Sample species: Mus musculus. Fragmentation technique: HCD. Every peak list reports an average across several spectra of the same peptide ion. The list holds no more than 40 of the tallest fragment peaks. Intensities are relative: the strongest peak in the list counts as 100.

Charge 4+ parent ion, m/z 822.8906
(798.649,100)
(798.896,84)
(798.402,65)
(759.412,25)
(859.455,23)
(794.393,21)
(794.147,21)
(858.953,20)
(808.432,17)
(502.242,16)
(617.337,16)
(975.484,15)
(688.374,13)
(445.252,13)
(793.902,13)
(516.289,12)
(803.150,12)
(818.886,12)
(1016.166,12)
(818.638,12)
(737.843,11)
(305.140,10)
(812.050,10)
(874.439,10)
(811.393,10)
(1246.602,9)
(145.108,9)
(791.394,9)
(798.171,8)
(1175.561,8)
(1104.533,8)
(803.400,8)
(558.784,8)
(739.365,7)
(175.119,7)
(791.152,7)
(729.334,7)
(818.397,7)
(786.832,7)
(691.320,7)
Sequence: [iTRAQ4plex]-C[Carbamidomethyl]TLGDRSS[Phospho]LENDTPK[iTRAQ4plex]AAETDAATAGVNR
Assignment confidence: tentative, 55%
Lower-ranked matches: [iTRAQ4plex]-C[Carbamidomethyl]TLGDRS[Phospho]SLENDTPK[iTRAQ4plex]AAETDAATAGVNR (tentative, 40%)
Protein match: Raftlin (Rftn1, Q6A0D4)
Protein's organism: Mus musculus
Annotated peaks for the first candidate: 175.119: y1 | 445.252: y4 | 516.289: y5 | 617.337: y6 | 688.374: y7 | 759.412: y8 | 874.439: y9 | 975.484: y10 | 1104.533: y11 | 1175.561: y12 | 1246.602: y13 | 808.432: y15++ | 858.953: y16++ | 305.140: b1 | 691.320: b5 | 786.832: b12++ | 502.242: b8-H3PO4++ | 558.784: b9-H3PO4++ | 737.843: b12-H3PO4++ | 798.402: p-H3PO4++++ | 818.638: p-NH3++++ | 145.108: cleaved tag | 798.649: p-H3PO4++++ M+1 | 798.896: p-H3PO4++++ M+2 | 818.886: p-NH3++++ M+1 | 859.455: y16++ M+1